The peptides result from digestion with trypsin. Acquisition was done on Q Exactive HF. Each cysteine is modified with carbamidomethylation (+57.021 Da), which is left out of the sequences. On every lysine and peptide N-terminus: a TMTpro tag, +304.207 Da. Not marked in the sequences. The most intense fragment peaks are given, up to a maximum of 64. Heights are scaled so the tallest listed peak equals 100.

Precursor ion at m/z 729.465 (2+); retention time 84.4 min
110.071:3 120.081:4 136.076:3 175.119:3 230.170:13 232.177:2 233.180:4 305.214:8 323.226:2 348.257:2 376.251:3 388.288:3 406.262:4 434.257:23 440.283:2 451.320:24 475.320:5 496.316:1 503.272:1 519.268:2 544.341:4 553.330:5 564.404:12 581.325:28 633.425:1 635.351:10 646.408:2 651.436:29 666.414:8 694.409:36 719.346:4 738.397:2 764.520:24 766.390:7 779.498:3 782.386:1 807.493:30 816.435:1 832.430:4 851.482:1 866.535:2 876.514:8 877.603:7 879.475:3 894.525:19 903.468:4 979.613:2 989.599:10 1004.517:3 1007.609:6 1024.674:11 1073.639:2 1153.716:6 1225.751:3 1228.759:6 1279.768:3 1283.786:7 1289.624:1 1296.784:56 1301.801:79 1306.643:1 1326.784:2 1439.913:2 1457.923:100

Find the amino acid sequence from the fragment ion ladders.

The 2+ precursor at m/z 729.465 corresponds to a neutral mass of 1456.915 Da.

y ladder, starting at 19.018 for water plus a proton, read from the C-terminus:
y1 451.320: +432.302 = K(+304.21)
y2 564.404: +113.084 = L/I
y3 651.436: +87.032 = S
y4 764.520: +113.084 = L/I
y5 877.603: +113.083 = L/I
y6 1024.674: +147.071 = F
The last y ion falls 433.25 short of MH+, which corresponds to E with the terminal +304.21

b series | from N-terminus | start H+ (1.007):
b1 434.257: +433.250 = E with the terminal +304.21
b2 581.325: +147.068 = F
b3 694.409: +113.084 = L/I
b4 807.493: +113.084 = L/I
b5 894.525: +87.032 = S
b6 1007.609: +113.084 = L/I
MH+ - H2O - last b ion: 432.30 = K(+304.21)

The sequence assigned to this spectrum is EFILSLK, and its computed mass is 1456.915 Da. Telling L from I takes more than these masses.

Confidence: near certain
What each peak is: p (1457.92) | b3 (694.41) | b4 (807.49) | y3 (651.44) | b2 (581.33) | y4 (764.52) | y1 (451.32) | b1 (434.26) | b5 (894.53) | y2 (564.40) | y6 (1024.67) | b6-H2O (989.60) | a3 (666.41) | tag ion (305.21) | b5-H2O (876.51) | y5 (877.60) | b6 (1007.61) | a2 (553.33) | a1 (406.26) | imm(F) (120.08) | a4 (779.50) | a5 (866.54) | a6 (979.61) | y3-H2O (633.43)